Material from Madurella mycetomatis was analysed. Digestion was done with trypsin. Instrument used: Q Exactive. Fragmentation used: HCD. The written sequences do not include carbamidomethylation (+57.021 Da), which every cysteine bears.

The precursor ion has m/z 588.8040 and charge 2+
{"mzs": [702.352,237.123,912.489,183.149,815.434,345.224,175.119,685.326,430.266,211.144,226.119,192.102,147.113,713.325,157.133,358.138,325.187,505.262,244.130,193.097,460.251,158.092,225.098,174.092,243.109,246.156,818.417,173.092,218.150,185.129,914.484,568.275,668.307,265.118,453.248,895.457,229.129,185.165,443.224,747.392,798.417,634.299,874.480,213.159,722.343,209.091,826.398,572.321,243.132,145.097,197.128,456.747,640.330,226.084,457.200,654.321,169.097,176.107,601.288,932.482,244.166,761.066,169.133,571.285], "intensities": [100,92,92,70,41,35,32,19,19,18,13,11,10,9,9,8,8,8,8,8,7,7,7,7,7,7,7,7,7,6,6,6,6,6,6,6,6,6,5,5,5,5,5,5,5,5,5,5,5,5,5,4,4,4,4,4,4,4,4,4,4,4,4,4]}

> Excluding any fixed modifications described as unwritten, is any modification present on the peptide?
Negative.

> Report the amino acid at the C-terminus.
The residue is arginine (R).

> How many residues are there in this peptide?
10 residues.

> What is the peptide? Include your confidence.
- TYPINQDVAR - 99%

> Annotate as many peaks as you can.
158.09 y1-NH3 | 175.12 y1 | 183.15 internal-PI-CO | 211.14 internal-PI | 229.13 y2-NH3 | 237.12 a2 | 243.11 internal-NQ | 246.16 y2 | 265.12 b2 | 325.19 internal-PIN | 345.22 y3 | 358.14 internal-NQD | 443.22 y4-NH3 | 453.25 internal-PINQ | 456.75 y8++ | 457.20 internal-NQDV | 460.25 y4 | 568.28 internal-PINQD | 571.29 b5-H2O | 685.33 y6-NH3 | 702.35 y6 | 798.42 y7-NH3 | 815.43 y7 | 895.46 y8-NH3 | 912.49 y8

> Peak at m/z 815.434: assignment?
Assignment for m/z 815.434: y7, i.e. the last 7 residues (INQDVAR), charge 1+.

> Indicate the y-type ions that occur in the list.
y1, y2, y3, y4, y6, y7 and y8.

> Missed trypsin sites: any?
Zero.